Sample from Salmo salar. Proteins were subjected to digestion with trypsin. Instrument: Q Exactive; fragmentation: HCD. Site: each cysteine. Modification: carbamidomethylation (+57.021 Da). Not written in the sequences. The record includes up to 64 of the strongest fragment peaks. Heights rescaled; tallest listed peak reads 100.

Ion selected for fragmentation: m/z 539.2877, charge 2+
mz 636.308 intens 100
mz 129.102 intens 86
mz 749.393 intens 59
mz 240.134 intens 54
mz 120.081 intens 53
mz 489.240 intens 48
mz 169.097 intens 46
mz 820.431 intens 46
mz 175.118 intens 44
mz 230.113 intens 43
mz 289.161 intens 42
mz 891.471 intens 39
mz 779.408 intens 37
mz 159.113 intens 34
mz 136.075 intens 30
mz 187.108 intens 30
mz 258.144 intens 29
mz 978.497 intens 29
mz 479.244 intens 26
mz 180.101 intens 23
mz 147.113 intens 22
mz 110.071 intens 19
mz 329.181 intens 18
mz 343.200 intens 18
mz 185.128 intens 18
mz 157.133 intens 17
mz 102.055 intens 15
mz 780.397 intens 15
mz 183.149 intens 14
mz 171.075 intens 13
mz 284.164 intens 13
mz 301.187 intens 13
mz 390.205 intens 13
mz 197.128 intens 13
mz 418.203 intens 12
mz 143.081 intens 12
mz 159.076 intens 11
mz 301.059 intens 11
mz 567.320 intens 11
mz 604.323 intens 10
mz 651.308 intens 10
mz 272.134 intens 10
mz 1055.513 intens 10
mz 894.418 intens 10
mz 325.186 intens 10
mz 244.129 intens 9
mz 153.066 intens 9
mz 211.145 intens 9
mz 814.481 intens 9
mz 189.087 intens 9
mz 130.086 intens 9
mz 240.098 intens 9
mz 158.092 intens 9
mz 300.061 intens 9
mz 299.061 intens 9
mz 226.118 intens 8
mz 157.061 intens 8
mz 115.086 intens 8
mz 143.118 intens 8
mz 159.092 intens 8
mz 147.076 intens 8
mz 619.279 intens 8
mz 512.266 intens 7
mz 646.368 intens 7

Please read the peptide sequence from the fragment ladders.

Precursor at m/z 539.2877 and 2+, hence neutral mass 1076.561 Da.

y series, C-terminal residue first, counted from water plus a proton (19.018):
y1 175.118: +156.100 = R
y2 289.161: +114.043 = N
y3 418.203: +129.042 = E
y4 489.240: +71.037 = A
y5 636.308: +147.068 = F
y6 749.393: +113.085 = L/I
y7 820.431: +71.038 = A
y8 891.471: +71.040 = A
y9 978.497: +87.026 = S
Going from the last y ion to the whole peptide (MH+): 99.07 = V

From a start of one proton (1.007), the b ions read from the N-terminal end:
b2 187.108: +186.101 = a gap, perhaps S + V
b3 258.144: +71.036 = A
b4 329.181: +71.037 = A

matched_peptide = VSAALFAENR; calculated_mass = 1076.561 Da. These steps cannot tell L from I.

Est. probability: 0.99
Annotated peaks: {"y1": 175.118, "y2": 289.161, "y3": 418.203, "y4": 489.240, "y5": 636.308, "y6": 749.393, "y7": 820.431, "y8": 891.471, "y9": 978.497, "b2": 187.108, "b3": 258.144, "b4": 329.181, "y1-NH3": 158.092, "y2-NH3": 272.134, "y5-NH3": 619.279, "b2-H2O": 169.097, "b3-H2O": 240.134, "a2": 159.113, "a4": 301.187, "AA-CO internal": 115.086, "AA internal": 143.081, "AL-CO internal": 157.133, "SA internal": 159.076, "AL internal": 185.128, "SAA internal": 230.113, "imm E": 102.055, "imm F": 120.081}